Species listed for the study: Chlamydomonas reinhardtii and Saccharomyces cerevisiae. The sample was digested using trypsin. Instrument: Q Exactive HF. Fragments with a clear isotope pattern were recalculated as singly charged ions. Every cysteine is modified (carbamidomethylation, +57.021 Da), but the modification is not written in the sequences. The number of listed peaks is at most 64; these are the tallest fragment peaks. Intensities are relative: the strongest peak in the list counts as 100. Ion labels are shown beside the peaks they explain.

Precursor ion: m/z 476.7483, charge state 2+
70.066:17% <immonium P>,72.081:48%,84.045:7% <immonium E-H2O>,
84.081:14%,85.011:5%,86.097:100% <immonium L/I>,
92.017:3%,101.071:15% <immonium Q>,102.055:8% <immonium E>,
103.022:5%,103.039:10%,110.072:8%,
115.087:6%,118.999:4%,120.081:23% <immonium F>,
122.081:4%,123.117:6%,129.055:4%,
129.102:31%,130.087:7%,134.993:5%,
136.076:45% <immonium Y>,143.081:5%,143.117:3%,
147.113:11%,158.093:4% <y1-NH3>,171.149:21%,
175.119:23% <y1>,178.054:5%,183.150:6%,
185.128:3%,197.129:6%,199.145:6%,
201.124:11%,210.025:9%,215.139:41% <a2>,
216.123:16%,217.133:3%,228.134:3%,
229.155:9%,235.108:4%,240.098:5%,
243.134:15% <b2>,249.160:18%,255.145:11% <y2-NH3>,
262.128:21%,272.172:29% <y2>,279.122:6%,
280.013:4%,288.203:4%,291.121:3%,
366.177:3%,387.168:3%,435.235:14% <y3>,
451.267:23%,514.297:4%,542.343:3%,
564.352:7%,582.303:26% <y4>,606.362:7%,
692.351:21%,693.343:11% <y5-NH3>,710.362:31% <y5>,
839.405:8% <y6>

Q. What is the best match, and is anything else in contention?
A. LEQFYPR (almost certain, 99%)

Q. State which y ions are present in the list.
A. y1, y2, y3, y4, y5 and y6.